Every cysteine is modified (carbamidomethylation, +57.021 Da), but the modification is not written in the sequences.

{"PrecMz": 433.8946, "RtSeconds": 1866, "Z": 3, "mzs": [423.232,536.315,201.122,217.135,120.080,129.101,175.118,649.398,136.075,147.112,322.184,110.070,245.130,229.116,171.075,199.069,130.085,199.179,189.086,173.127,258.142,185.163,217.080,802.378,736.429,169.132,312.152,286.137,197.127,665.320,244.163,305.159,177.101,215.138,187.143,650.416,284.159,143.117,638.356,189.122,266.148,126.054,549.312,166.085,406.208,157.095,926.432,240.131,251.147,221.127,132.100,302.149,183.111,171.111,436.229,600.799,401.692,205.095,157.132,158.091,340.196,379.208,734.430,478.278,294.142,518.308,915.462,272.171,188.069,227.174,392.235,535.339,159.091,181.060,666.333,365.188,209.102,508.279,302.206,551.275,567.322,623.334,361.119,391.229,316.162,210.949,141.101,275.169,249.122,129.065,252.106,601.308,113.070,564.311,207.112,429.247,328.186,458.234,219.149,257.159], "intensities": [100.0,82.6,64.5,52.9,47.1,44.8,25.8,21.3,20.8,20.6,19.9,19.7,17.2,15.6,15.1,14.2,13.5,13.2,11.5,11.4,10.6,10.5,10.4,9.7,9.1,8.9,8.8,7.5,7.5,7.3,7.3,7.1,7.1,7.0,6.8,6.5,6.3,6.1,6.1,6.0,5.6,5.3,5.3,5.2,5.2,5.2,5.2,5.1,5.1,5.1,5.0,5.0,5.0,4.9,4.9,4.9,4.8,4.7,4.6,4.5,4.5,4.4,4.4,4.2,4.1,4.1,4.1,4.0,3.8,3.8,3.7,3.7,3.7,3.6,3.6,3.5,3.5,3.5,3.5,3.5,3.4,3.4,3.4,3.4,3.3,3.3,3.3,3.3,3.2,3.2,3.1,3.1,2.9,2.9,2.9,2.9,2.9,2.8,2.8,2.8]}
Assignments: imm(F) at 120.08; a2 at 129.10; y1 at 147.11; imm(H) at 110.07; y1-NH3 at 130.09; y2-NH3 at 258.14; y6 at 802.38; y5 at 665.32; b2 at 157.10; y10^2 at 600.80; y6^2 at 401.69; y7 at 915.46; y4 at 551.28; y2 at 275.17; y7^2 at 458.23; y2-H2O at 257.16
First choice: VGDILHNFEQK
Match probability: 98%
PTMs: none; Theoretical neutral mass: 1298.6619 Da; Intensity explained: 20%; Observed mass: 1298.662 Da; Order not shown by the fragments: D3-I4, F8-E9

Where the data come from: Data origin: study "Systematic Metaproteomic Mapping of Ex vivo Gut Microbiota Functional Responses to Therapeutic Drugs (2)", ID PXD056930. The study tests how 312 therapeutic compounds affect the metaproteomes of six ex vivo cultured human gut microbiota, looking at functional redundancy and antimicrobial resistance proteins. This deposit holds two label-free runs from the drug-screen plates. Sample conditions: organism: human gut metagenome; material: feces (ex vivo cultured gut microbiota). Peptides were generated by digestion with trypsin. Acquisition details: instrument Orbitrap Exploris 480, fragmentation HCD.